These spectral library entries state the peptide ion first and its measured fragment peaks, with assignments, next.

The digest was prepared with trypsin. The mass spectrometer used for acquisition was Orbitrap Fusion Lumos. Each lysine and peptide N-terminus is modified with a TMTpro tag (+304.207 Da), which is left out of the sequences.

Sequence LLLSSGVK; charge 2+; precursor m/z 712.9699
- 1269.82, 100
- 418.30, 78 = b1
- 451.32, 68 = y1
- 226.82, 64
- 680.91, 60
- 781.47, 51 = y5
- 531.38, 50 = b2
- 1265.79, 48
- 644.47, 47 = b3
- 305.21, 42 = cleaved tag
- 230.17, 37
- 323.22, 36
- 1263.81, 35
- 894.55, 35 = y6
- 991.09, 32
- 1007.64, 31 = y7
- 875.55, 23 = b6
- 694.44, 22 = y4
- 607.41, 21 = y3
- 627.41, 21
- 974.62, 20 = b7
- 390.30, 19 = a1
- 731.50, 18 = b4
- 626.41, 18
- 988.09, 17
- 388.29, 17
- 314.21, 16 = internal LLS
- 1200.67, 16
- 371.24, 16
- 982.58, 14
- 690.41, 14
- 707.10, 13
- 376.25, 13
- 1267.81, 12
- 1195.77, 12
- 1199.68, 12
- 313.71, 12
- 637.41, 11
- 1203.68, 11
- 755.95, 11
Confidence in the match: 99%